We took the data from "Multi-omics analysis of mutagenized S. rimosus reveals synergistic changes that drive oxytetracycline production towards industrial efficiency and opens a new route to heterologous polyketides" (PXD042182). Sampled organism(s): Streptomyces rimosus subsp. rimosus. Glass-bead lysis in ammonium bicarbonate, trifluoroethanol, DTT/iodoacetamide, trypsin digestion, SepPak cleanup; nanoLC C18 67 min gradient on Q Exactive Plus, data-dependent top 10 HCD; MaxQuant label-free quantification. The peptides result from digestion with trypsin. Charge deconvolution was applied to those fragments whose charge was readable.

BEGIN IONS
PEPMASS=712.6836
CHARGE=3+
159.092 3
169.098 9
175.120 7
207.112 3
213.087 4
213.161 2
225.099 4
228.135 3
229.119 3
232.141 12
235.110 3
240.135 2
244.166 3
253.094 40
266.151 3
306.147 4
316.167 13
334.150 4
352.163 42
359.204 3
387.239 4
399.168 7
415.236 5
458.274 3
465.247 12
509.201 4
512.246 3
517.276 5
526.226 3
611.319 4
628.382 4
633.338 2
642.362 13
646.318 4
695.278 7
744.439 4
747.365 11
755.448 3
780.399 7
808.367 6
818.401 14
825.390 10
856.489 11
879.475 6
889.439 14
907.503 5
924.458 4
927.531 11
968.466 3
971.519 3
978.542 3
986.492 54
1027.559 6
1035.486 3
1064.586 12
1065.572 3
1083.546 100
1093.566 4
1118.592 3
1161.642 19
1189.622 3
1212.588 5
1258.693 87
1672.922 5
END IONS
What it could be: {"QANPDWLVEPPAATEVNER": "99%"}
PTMs: none
Formula: C93H142N26O32
Monoisotopic mass: 2135.0283 Da
Error: +0.3 ppm
Cleavages seen: 11 of 18
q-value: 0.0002
From protein: Transcriptional regulator (SRIMR7_19790, A0ABY3Z3Q5)
Residues the ladder does not order: Q1-D5, W6-L7, V16-E18
Fragment assignments:
m/z 175.120: y1
m/z 517.276: y4
m/z 646.318: y5
m/z 747.365: y6
m/z 818.401: y7
m/z 889.439: y8
m/z 986.492: y9
m/z 1083.546: y10
m/z 1212.588: y11
m/z 526.226: b5
m/z 825.390: b7
m/z 924.458: b8
m/z 509.201: b5-NH3
m/z 695.278: b6-NH3
m/z 808.367: b7-NH3
m/z 1035.486: b9-H2O
m/z 240.135: int. PAA
m/z 266.151: int. PPA
m/z 399.168: int. PDW
m/z 611.319: int. PDWLV
m/z 159.092: immonium W